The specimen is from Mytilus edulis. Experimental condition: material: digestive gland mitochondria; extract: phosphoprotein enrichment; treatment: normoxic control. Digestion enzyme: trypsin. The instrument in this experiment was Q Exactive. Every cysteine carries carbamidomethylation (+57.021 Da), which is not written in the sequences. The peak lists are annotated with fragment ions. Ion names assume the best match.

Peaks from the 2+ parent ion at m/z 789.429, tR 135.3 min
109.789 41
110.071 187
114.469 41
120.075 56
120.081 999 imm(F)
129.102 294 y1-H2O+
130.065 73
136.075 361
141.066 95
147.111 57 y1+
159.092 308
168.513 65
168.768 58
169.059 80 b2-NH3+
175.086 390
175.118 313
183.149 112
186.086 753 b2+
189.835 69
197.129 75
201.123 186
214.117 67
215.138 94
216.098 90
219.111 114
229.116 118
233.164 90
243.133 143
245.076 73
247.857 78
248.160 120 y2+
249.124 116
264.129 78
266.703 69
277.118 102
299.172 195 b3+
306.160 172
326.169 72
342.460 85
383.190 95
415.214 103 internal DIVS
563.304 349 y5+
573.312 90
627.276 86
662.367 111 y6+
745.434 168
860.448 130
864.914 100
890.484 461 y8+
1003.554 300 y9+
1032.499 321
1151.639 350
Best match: ANLEFIDIVSIDTK (very likely, 90%)
Modified residues: none
Chemical formula: C71H116N16O24
Bond coverage: 8 of 13
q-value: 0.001
Species: Mytilus edulis